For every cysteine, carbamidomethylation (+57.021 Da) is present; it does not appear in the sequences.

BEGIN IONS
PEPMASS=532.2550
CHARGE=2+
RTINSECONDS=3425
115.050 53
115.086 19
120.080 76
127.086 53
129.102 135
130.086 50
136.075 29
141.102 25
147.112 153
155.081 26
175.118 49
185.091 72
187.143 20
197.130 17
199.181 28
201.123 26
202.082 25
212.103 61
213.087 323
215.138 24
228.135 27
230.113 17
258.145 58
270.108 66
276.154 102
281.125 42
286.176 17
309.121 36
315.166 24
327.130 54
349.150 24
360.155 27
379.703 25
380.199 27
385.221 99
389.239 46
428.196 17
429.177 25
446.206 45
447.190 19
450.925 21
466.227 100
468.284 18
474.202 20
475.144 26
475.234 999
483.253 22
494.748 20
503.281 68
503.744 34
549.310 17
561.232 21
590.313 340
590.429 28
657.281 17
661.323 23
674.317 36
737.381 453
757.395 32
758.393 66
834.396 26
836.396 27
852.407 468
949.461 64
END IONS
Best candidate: GGPDFSNLEK
Match confidence: 0.98
Alternatives: n/a
Error: -2.6 ppm; Backbone bonds with an ion: 9 of 9
Fragment annotation: 147.112 y1, 276.154 y2, 389.239 y3, 503.281 y4, 590.313 y5, 737.381 y6, 852.407 y7, 949.461 y8, 475.234 y8^2+, 503.744 y9^2+, 115.050 b2, 212.103 b3, 327.130 b4, 474.202 b5, 561.232 b6, 129.102 y1-H2O, 130.086 y1-NH3, 258.145 y2-H2O, 834.396 y7-H2O, 466.227 y8-H2O^2+, 309.121 b4-H2O, 446.206 a5, 127.086 int. GP-CO, 155.081 int. GP, 185.091 int. PD-CO, 202.082 int. SN, 213.087 int. PD, 228.135 int. NL, 270.108 int. GPD, 315.166 int. SNL, 349.150 int. FSN, 360.155 int. PDF, 674.317 int. PDFSNL, 120.080 immonium F

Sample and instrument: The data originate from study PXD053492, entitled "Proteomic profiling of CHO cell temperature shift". The sample was prepared from Cricetulus griseus. Experimental condition: strain: CHO-K1 (monoclonal antibody producing); material: cells; medium: SFM-II; treatment: 37 °C (no shift). The protein sample was treated with trypsin for digestion. Tandem mass spectra were obtained on Orbitrap Eclipse by means of HCD fragmentation.